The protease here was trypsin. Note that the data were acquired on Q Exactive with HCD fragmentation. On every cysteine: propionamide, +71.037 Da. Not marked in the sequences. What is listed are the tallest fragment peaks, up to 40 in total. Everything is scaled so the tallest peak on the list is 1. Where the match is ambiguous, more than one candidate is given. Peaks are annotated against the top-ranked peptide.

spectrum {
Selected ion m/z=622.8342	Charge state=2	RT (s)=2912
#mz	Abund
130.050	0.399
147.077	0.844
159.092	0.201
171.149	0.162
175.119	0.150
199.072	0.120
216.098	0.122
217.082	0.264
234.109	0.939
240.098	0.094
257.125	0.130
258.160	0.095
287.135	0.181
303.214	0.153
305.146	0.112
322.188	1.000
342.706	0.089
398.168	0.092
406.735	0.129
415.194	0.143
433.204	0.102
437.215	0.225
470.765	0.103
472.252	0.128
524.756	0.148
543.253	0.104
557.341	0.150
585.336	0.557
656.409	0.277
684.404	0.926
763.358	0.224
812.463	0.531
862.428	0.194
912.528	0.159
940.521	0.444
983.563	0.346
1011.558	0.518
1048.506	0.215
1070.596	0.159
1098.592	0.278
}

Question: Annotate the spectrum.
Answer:
y1-NH3+: 130.050
y1+: 147.077
y2-H2O+: 216.098
y2-NH3+: 217.082
y2+: 234.109
internal QQ: 257.125
y3-H2O+: 287.135
y3+: 305.146
b6++: 342.706
b7++: 406.735
y4-H2O+: 415.194
y4+: 433.204
b8++: 470.765
b4+: 472.252
y5-H2O+: 543.253
a5+: 557.341
b5+: 585.336
a6+: 656.409
b6+: 684.404
b7+: 812.463
a8+: 912.528
b8+: 940.521
a9+: 983.563
b9+: 1011.558
a10+: 1070.596
b10+: 1098.592

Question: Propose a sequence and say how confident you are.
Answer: {"SRDLLVQQASQ": "99%"}

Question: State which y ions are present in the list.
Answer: y1, y2, y3 and y4.

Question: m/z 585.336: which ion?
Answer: At m/z 585.336 the ion is b5+, which denotes the first 5 residues (SRDLL), charge 1+.

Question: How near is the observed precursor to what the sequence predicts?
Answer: Theoretical m/z 622.8333; mass error +1.4 ppm.